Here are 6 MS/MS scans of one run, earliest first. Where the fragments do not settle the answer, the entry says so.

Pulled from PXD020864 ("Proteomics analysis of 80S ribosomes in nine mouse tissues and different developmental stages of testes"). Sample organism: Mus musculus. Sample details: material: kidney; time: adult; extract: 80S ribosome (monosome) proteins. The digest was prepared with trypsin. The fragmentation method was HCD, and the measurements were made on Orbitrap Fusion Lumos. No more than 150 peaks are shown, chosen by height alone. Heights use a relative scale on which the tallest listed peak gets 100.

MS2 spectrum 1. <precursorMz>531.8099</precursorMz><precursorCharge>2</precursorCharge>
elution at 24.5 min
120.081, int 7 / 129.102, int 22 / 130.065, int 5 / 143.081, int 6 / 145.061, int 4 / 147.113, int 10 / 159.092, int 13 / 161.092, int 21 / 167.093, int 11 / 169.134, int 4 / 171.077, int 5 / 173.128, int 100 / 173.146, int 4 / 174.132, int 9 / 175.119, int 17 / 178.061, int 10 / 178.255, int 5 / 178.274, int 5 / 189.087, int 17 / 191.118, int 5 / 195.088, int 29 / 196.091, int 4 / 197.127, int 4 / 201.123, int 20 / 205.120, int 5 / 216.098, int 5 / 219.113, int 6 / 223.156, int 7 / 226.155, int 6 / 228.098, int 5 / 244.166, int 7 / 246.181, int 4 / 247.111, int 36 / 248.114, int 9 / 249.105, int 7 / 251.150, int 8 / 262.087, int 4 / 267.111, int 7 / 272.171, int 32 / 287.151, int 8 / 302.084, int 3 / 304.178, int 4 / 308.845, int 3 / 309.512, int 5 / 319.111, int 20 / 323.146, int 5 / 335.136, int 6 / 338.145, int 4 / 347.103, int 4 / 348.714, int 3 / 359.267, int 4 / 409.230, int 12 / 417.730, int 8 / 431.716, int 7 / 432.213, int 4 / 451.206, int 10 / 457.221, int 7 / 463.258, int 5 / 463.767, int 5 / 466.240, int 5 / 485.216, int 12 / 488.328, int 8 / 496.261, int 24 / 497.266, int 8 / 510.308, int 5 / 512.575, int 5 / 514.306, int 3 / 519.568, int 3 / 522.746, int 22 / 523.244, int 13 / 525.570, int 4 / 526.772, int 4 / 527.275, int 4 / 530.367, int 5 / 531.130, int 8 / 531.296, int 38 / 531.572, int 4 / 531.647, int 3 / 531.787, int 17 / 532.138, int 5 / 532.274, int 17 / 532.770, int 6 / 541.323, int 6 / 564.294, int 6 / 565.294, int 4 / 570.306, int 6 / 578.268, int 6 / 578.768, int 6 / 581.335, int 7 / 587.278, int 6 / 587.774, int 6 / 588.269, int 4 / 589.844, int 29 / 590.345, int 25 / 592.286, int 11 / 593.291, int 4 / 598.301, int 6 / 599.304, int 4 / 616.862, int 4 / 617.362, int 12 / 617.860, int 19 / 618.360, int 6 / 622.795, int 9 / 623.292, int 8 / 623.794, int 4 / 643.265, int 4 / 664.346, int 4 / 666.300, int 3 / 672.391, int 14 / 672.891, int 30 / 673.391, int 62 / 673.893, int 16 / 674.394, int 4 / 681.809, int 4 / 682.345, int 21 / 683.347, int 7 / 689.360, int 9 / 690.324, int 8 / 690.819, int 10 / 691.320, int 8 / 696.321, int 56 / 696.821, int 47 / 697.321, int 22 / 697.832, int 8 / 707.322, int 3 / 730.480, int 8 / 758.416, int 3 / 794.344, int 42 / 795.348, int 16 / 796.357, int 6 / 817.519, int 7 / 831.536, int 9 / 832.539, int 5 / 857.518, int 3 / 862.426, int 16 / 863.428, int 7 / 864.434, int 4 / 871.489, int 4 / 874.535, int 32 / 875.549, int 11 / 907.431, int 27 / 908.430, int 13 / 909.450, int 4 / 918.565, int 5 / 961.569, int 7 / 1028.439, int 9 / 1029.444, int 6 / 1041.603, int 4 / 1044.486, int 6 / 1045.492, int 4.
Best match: TSGSSIK[+43.0058]IVK
ID confidence: 40%
Alternative assignments: something unlisted, probability 60%
Measured neutral mass: 1061.605 Da
Peaks accounted for:
m/z 874.535: y8
m/z 129.102: y1-H2O
m/z 161.092: a2
m/z 189.087: b2
m/z 409.230: b8 2+
m/z 147.113: y1
m/z 730.480: y6
m/z 961.569: y9
m/z 817.519: y7
m/z 171.077: b2-H2O
m/z 228.098: b3-H2O
m/z 246.181: y2
m/z 359.267: y3
m/z 857.518: y8-NH3

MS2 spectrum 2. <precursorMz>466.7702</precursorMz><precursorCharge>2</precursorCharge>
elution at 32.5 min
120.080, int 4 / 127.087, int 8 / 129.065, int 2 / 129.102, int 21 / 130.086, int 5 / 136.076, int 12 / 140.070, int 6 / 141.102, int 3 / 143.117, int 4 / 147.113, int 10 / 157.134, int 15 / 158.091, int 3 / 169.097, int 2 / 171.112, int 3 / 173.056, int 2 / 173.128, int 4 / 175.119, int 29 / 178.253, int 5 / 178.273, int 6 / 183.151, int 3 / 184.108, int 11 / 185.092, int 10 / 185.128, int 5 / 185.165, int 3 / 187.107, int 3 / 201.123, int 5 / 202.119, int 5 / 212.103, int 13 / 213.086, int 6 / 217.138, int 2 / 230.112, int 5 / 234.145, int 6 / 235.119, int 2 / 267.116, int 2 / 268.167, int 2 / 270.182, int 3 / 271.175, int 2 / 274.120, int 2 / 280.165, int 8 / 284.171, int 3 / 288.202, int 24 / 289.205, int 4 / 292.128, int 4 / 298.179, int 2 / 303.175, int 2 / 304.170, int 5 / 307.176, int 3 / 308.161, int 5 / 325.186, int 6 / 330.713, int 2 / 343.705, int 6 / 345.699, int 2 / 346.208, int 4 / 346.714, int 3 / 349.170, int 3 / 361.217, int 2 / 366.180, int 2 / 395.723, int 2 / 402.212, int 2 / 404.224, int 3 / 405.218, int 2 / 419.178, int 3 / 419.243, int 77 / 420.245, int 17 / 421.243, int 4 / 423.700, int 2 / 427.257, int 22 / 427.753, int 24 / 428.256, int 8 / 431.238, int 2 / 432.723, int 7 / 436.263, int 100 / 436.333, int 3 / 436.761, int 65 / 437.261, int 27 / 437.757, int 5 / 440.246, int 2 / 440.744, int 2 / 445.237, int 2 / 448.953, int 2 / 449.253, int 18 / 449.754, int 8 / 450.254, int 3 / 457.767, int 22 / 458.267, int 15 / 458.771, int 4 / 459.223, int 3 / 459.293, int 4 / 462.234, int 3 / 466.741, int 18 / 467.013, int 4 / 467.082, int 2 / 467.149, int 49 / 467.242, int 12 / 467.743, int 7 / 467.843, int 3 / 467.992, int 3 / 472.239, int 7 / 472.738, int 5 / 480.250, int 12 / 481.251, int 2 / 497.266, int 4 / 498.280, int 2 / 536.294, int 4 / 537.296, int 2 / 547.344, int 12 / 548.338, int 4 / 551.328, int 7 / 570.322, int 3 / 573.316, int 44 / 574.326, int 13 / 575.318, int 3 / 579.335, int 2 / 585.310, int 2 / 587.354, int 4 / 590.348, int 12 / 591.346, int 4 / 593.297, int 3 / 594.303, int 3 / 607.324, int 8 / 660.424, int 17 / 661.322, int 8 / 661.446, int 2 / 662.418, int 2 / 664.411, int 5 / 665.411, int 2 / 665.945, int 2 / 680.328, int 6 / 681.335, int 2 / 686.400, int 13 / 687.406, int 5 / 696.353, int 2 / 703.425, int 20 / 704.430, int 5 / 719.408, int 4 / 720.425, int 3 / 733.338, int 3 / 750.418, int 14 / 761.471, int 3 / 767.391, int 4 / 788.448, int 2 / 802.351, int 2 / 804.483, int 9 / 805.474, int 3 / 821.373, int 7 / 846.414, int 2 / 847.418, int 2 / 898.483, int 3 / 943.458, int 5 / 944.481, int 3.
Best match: QTLK[+43.0058]MIR
ID confidence: 90%
Elemental formula: C39H73N13O11S
Matched intensity: 29%
Bonds covered: 6 of 6
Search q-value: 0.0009
Measured neutral mass: 931.526 Da
Peaks accounted for:
m/z 419.243: y3
m/z 573.316: y4-NH3
m/z 175.119: y1
m/z 288.202: y2
m/z 457.767: prec-H2O 2+
m/z 703.425: y5
m/z 420.245: y3 13C
m/z 458.267: prec-H2O 2+ 13C
m/z 686.400: y5-NH3
m/z 212.103: b2-H2O
m/z 590.348: y4
m/z 804.483: y6
m/z 325.186: b3-H2O
m/z 343.705: y5-NH3 2+
m/z 213.086: b2-NH3
m/z 230.112: b2
m/z 704.430: y5 13C
m/z 687.406: y5-NH3 13C
m/z 202.119: a2
m/z 458.771: prec-H2O 2+ 13C2
m/z 591.346: y4 13C
m/z 289.205: y2 13C
m/z 497.266: b4-NH3
m/z 158.091: y1-NH3
m/z 271.175: y2-NH3
m/z 402.212: y3-NH3

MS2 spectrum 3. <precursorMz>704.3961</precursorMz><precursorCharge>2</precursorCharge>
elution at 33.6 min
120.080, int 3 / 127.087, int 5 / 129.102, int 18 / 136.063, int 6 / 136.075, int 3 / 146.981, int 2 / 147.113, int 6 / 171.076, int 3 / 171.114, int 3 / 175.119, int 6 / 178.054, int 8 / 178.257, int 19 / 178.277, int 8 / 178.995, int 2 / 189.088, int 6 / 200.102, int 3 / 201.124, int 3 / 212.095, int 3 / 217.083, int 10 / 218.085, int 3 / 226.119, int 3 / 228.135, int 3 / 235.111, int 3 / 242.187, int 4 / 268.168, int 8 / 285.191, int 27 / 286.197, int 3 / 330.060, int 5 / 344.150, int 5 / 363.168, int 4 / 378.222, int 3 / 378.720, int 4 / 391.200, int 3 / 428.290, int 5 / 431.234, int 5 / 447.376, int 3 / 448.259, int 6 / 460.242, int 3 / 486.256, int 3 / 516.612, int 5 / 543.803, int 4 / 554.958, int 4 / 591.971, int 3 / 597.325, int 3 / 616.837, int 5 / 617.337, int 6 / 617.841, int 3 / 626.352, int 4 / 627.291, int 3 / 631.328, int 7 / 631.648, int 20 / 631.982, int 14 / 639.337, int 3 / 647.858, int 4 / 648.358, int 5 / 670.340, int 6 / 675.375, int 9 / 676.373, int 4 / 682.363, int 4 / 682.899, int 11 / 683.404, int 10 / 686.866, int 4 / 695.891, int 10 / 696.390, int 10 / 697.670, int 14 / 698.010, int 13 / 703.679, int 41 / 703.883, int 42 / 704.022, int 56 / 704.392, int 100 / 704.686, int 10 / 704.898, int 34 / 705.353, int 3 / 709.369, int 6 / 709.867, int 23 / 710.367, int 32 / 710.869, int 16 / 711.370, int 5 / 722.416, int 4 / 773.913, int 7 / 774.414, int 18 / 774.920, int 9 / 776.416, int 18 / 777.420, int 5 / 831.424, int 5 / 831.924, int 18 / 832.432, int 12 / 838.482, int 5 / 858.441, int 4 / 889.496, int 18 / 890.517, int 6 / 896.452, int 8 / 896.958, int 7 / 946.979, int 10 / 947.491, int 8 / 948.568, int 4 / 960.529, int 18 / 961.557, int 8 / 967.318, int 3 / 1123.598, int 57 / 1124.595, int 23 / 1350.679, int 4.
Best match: LK[+43.0058]YALTGDEVKK
ID confidence: 60%
Alternative assignments: [+43.0058]-LKYALTGDEVKK, probability 30%
Too few site-determining ions to place the modification firmly.
Measured neutral mass: 1406.778 Da
Peaks accounted for (top candidate):
m/z 704.392: prec 2+
m/z 1123.598: y10
m/z 704.898: prec 2+ 13C
m/z 285.191: b2
m/z 1124.595: y10 13C
m/z 776.416: y7
m/z 129.102: y1-H2O
m/z 889.496: y8
m/z 960.529: y9
m/z 696.390: prec-NH3 2+ 13C
m/z 695.891: prec-NH3 2+
m/z 675.375: y6
m/z 268.168: b2-NH3
m/z 147.113: y1
m/z 448.259: b3
m/z 777.420: y7 13C
m/z 648.358: y11 2+ 13C
m/z 431.234: b3-NH3
m/z 676.373: y6 13C
m/z 647.858: y11 2+
m/z 639.337: y11-NH3 2+
m/z 286.197: b2 13C
m/z 136.075: imm(Y)

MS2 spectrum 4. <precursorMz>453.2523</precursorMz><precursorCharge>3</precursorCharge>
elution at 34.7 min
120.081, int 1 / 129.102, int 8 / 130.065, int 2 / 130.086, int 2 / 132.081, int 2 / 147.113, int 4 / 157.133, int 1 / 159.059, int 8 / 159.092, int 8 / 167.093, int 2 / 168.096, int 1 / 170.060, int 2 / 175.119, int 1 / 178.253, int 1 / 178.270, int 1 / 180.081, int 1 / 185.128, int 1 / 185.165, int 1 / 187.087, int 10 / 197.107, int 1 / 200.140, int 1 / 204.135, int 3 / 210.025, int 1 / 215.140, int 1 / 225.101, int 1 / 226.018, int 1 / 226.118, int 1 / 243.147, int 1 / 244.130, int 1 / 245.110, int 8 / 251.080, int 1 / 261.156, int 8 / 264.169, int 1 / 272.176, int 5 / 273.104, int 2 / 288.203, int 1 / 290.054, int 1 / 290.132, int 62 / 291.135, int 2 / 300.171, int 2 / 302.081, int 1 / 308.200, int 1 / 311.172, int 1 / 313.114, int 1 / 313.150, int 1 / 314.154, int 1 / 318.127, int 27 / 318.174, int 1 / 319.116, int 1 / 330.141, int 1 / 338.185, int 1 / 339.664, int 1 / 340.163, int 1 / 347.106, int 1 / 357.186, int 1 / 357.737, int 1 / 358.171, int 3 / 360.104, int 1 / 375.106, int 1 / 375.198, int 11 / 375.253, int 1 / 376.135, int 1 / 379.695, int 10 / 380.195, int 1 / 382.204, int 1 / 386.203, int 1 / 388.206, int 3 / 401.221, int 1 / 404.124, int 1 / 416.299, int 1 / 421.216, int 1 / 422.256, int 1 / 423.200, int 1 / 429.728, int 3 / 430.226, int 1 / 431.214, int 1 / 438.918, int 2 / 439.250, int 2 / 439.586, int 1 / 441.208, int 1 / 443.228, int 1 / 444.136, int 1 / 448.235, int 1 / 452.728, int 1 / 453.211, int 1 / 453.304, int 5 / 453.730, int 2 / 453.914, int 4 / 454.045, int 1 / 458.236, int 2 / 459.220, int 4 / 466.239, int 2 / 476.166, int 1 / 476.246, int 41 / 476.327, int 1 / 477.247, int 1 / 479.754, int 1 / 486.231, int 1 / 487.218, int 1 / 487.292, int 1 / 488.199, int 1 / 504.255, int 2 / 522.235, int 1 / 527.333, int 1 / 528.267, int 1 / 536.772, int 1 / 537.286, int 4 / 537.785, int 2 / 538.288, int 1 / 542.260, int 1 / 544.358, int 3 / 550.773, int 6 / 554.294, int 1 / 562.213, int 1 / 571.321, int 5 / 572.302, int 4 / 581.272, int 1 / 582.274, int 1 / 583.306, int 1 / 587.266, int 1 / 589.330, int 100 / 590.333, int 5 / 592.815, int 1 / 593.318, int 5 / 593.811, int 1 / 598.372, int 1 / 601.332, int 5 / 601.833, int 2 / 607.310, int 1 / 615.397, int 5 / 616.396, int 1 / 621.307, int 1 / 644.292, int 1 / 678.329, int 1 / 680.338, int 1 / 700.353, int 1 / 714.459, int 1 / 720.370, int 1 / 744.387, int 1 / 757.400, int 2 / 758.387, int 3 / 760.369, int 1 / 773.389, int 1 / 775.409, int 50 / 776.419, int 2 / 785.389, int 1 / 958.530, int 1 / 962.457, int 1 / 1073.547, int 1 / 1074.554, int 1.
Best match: [+43.0058]-LKDDEVAQLRK
ID confidence: 35%
Alternative assignments: something unlisted, probability 65%
Measured neutral mass: 1356.735 Da
Peaks accounted for:
m/z 129.102: a1
m/z 601.332: y10 2+
m/z 615.397: y5
m/z 537.286: y9 2+
m/z 147.113: y1
m/z 544.358: y4
m/z 601.833: y10 2+ 13C
m/z 130.086: y1-NH3
m/z 537.785: y9 2+ 13C
m/z 401.221: y10 3+
m/z 616.396: y5 13C
m/z 308.200: y5 2+
m/z 200.140: y3-NH3 2+
m/z 416.299: y3
m/z 644.292: b5
m/z 538.288: y9 2+ 13C2
m/z 714.459: y6
m/z 264.169: y4-NH3 2+
m/z 598.372: y5-NH3
m/z 592.815: y10-NH3 2+
m/z 422.256: y7 2+
m/z 1073.547: y9
m/z 528.267: b9 2+
m/z 1074.554: y9 13C
m/z 958.530: y8
m/z 357.737: y6 2+
m/z 382.204: b3-H2O
m/z 527.333: y4-NH3

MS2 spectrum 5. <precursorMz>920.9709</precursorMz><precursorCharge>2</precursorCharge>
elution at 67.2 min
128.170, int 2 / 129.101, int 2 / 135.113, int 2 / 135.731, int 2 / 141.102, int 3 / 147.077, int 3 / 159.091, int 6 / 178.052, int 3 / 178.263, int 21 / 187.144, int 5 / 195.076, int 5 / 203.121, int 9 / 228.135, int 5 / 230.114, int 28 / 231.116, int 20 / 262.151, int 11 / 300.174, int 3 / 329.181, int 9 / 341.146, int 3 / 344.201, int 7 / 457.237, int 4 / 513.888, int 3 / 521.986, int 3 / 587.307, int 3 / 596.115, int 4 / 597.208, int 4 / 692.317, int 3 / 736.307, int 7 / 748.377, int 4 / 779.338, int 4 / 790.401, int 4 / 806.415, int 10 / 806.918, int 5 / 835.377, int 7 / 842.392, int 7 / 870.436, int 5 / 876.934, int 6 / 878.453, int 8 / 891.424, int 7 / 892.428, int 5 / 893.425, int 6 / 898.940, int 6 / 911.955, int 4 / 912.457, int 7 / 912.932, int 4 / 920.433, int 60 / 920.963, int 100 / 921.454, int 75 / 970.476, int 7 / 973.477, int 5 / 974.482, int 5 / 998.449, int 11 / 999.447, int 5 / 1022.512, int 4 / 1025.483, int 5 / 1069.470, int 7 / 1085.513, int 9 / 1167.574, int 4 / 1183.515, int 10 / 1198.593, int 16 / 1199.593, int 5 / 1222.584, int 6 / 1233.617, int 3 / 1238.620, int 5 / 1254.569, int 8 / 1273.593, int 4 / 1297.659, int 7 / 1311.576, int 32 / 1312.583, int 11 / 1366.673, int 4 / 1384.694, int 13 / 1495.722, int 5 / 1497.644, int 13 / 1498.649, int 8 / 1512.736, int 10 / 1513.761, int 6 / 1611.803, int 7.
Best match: TQVQSVIDKASETLTAQ plus a sodium ion in place of a proton (+21.982 Da), site not determined
ID confidence: 90%
Measured neutral mass: 1839.927 Da
Peaks accounted for:
m/z 920.963: prec 2+
m/z 230.114: b2
m/z 1198.593: y11
m/z 1384.694: y13
m/z 1512.736: y14
m/z 806.415: y15 2+
m/z 1085.513: y10
m/z 329.181: b3
m/z 1611.803: y15
m/z 912.457: prec-NH3 2+
m/z 842.392: y8
m/z 1297.659: y12
m/z 970.476: y9
m/z 806.918: y15 2+ 13C
m/z 1495.722: y14-NH3
m/z 1199.593: y11 13C
m/z 870.436: y16 2+
m/z 748.377: y14-NH3 2+
m/z 911.955: prec-H2O 2+
m/z 1366.673: y13-H2O
m/z 457.237: b4
m/z 147.077: y1

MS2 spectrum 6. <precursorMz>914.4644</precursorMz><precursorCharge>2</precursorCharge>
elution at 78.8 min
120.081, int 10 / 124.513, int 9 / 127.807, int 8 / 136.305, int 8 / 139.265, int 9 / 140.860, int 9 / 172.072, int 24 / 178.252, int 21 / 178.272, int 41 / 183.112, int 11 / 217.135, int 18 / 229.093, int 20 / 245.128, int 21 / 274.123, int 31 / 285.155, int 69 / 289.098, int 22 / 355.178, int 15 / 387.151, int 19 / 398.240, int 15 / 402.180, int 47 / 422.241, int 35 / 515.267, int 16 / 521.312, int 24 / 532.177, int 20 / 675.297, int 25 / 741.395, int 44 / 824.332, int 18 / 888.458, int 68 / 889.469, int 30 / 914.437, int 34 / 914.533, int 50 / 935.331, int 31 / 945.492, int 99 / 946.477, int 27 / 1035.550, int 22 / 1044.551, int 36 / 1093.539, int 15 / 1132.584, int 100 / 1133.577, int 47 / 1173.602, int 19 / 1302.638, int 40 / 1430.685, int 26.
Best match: [+43.0058]-QLLQEEVGPVGVETMR
ID confidence: 90%
Elemental formula: C77H130N22O27S
Matched intensity: 33%
Bonds covered: 8 of 15
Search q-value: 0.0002
Measured neutral mass: 1826.914 Da
Peaks accounted for:
m/z 945.492: y9
m/z 285.155: b2
m/z 888.458: y8
m/z 1302.638: y12
m/z 1044.551: y10
m/z 1430.685: y13
m/z 172.072: b1
m/z 387.151: int. QEE
m/z 1173.602: y11
m/z 398.240: b3